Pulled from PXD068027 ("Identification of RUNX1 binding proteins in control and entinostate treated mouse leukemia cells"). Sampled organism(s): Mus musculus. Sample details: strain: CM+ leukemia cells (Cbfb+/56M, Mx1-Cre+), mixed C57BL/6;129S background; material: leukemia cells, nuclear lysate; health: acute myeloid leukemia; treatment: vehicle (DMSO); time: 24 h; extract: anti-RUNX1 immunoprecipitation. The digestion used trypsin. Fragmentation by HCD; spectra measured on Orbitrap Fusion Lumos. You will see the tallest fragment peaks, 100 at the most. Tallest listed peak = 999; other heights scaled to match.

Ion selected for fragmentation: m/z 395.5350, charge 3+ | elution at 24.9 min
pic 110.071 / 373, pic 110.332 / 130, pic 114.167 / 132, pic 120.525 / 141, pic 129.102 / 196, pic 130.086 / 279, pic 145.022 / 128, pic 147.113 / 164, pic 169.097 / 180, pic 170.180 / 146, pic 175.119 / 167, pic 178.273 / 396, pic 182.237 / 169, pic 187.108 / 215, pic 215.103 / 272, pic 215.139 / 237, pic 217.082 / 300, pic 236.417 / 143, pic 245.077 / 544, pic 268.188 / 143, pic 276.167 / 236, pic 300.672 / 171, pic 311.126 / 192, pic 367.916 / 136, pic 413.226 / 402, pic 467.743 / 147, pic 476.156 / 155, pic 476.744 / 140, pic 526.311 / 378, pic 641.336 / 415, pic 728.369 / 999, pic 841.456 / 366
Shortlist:
#1 VDELSDIHTR: 0.99
Theoretical neutral mass: 1183.5833 Da | Precursor error: -0.1 ppm | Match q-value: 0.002 | Protein match: Rho guanine nucleotide exchange factor 2 (Arhgef2, Q60875) | Residues: 284-293 | Taxon: Mus musculus | Precursor neutral mass: 1183.583 Da | Cleavage: one end was not made by the enzyme | Order not shown by the fragments: V1-D2
Matched peaks: [(175.119, "y1"), (276.167, "y2"), (413.226, "y3"), (526.311, "y4"), (641.336, "y5"), (728.369, "y6"), (841.456, "y7"), (215.103, "b2"), (476.744, "y8-H2O(2+)"), (187.108, "a2"), (217.082, "internal-DE-CO"), (245.077, "internal-DE"), (110.071, "immonium H")]